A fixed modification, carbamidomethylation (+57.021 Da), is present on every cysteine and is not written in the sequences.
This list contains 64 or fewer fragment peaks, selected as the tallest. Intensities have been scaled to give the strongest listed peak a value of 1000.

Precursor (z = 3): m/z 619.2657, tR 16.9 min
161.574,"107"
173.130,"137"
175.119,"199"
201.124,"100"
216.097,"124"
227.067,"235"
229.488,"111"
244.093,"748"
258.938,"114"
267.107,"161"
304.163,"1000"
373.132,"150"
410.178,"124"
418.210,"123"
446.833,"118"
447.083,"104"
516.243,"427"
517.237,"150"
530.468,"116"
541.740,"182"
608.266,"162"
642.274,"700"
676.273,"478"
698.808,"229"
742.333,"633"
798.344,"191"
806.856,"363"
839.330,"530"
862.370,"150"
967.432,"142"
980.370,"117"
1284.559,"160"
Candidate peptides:
- DQESISNDKYCPDER (almost certain)
Modifications: only the fixed ones
Chemical formula: C74H114N22O32S
Calculated mass: 1854.7690 Da
Precursor error: +3.4 ppm
Matched intensity: 80%
Order not fixed by the main ion series: D1-Q2, S6-N7, P12-D13
Peaks accounted for:
161.574,"107" "none"
173.130,"137" "int SI-28"
175.119,"199" "y1"
201.124,"100" "int SI"
216.097,"124" "a2"
227.067,"235" "b2-17"
229.488,"111" "none"
244.093,"748" "b2"
258.938,"114" "none"
267.107,"161" "none"
304.163,"1000" "y2"
373.132,"150" "b3"
410.178,"124" "none"
418.210,"123" "none"
446.833,"118" "none"
447.083,"104" "none"
516.243,"427" "y4"
517.237,"150" "none"
530.468,"116" "none"
541.740,"182" "y8^2"
608.266,"162" "none"
642.274,"700" "y10^2"
676.273,"478" "y5"
698.808,"229" "y11^2"
742.333,"633" "y12^2"
798.344,"191" "y13-17^2"
806.856,"363" "y13^2"
839.330,"530" "y6"
862.370,"150" "y14-17^2"
967.432,"142" "y7"
980.370,"117" "none"
1284.559,"160" "none"

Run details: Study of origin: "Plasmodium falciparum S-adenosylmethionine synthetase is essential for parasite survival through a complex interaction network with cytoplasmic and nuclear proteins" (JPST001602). Peptides were produced with trypsin as the protease. Fragmentation was done with HCD.